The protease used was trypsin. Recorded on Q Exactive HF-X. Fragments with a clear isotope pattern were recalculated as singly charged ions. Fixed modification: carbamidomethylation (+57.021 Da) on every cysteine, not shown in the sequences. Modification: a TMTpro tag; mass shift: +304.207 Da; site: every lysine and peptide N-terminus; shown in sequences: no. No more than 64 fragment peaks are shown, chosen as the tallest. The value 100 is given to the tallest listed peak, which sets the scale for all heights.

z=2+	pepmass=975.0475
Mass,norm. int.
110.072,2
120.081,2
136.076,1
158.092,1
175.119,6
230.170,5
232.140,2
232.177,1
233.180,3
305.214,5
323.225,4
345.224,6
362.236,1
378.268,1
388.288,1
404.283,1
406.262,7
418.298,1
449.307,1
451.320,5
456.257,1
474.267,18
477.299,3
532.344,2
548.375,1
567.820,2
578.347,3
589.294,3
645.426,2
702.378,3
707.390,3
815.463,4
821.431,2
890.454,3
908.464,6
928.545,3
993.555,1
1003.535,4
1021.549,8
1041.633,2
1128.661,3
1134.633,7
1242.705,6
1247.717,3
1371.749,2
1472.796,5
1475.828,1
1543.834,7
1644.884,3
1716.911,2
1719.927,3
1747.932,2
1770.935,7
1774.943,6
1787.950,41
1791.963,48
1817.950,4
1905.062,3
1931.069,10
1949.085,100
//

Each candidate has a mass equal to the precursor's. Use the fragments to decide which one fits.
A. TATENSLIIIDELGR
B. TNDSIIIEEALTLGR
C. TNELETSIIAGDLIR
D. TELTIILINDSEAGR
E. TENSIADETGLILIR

The answer is A.

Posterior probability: 0.99
Fragment ions: 175.119 y1+ | 232.140 y2+ | 345.224 y3+ | 474.267 y4+ | 589.294 y5+ | 702.378 y6+ | 815.463 y7+ | 928.545 y8+ | 1041.633 y9+ | 1128.661 y10+ | 1242.705 y11+ | 1371.749 y12+ | 1472.796 y13+ | 1543.834 y14+ | 406.262 b1+ | 477.299 b2+ | 578.347 b3+ | 707.390 b4+ | 821.431 b5+ | 908.464 b6+ | 1021.549 b7+ | 1134.633 b8+ | 1247.717 b9+ | 1475.828 b11+ | 158.092 y1-NH3+ | 456.257 y4-H2O+ | 890.454 b6-H2O+ | 1003.535 b7-H2O+ | 378.268 a1+ | 449.307 a2+ | 993.555 a7+ | 1949.085 precursor+ | 305.214 cleaved tag